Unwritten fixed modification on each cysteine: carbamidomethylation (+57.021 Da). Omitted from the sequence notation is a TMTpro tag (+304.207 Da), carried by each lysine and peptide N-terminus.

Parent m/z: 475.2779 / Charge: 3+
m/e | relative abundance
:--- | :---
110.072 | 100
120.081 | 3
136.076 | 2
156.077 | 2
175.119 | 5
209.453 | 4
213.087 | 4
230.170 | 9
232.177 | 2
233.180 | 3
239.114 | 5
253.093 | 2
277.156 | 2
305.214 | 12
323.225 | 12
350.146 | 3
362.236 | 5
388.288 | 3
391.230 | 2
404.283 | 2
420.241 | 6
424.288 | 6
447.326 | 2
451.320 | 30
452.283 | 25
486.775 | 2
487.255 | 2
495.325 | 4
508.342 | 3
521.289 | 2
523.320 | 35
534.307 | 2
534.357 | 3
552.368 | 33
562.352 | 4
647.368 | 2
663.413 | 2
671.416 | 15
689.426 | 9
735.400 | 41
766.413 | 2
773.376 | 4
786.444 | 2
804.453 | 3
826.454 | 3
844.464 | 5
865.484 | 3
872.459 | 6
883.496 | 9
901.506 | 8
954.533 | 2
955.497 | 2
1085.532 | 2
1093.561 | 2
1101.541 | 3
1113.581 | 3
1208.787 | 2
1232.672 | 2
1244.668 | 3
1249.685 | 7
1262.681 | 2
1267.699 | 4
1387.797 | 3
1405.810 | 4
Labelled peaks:
451.320	y1
552.368	y2
689.426	y3
804.453	y4
901.506	y5
486.775	y6++
452.283	b1
523.320	b2
735.400	b4
872.459	b5
487.255	b6++
534.357	y2-H2O
671.416	y3-H2O
786.444	y4-H2O
883.496	y5-H2O
954.533	y6-H2O
955.497	b6-H2O
424.288	a1
495.325	a2
844.464	a5
213.087	internal PN(deam)
239.114	internal HT
253.093	internal N(deam)H
350.146	internal PN(deam)H
110.072	imm(H)
120.081	imm(F)
305.214	intact tag
ID: FAPN(deam)HTK - 99%
Modifications: deamidation on N4
Precursor error: +0.2 ppm
Share of listed intensity explained: 75%
Bond coverage: 6 of 6
Protein: Band 4.1-like protein 3 isoform X1 (EPB41L3, A0A9F5MRV5)
Position in protein: 256-262
Protein's organism: Python bivittatus
Observed mass: 1422.812 Da

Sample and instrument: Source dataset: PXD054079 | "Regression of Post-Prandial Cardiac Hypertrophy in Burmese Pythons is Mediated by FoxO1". Source species: Python bivittatus. The proteins were cleaved with trypsin. Spectrometer: Q Exactive HF-X. These are deconvoluted peaks, so an ion of higher charge, the precursor included, can appear at its 1+ m/z.